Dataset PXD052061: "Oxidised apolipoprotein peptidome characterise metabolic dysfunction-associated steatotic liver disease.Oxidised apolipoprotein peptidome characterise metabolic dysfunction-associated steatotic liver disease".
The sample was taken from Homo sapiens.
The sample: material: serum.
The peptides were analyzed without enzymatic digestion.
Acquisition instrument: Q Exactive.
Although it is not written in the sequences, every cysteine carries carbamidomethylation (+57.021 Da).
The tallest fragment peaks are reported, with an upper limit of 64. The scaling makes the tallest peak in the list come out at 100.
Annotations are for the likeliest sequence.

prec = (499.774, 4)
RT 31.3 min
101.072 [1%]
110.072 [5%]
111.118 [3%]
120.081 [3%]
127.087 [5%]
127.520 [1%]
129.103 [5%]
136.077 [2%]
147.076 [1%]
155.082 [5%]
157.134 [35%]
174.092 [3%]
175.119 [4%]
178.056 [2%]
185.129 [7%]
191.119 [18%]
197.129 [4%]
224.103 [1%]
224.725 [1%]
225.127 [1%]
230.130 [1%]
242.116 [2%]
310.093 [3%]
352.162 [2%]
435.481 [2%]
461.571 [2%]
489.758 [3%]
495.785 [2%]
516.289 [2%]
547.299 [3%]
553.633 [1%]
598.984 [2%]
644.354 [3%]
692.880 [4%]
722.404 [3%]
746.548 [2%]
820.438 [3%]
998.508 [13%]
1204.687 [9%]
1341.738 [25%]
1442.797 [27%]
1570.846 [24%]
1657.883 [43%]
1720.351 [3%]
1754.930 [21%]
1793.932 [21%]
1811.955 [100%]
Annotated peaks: 175.119 (y1), 495.785 (y8^2+), 1204.687 (y10), 1341.738 (y11), 1442.797 (y12), 1570.846 (y13), 1657.883 (y14), 1754.930 (y15), 1811.955 (y16), 185.129 (b2), 820.438 (y14-H2O^2+), 1793.932 (y16-H2O), 157.134 (a2), 127.087 (GP-CO internal), 155.082 (GP internal), 224.103 (GPS-H2O internal), 242.116 (GPS internal), 101.072 (Imm-Q), 110.072 (Imm-H), 136.077 (Imm-Y)
Sequences that fit:
1. AIGPSQTHTIRIQYSPAR (confidence 0.99)
Mods: none
Share of listed intensity explained: 79%
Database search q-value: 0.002
Measured neutral mass: 1995.067 Da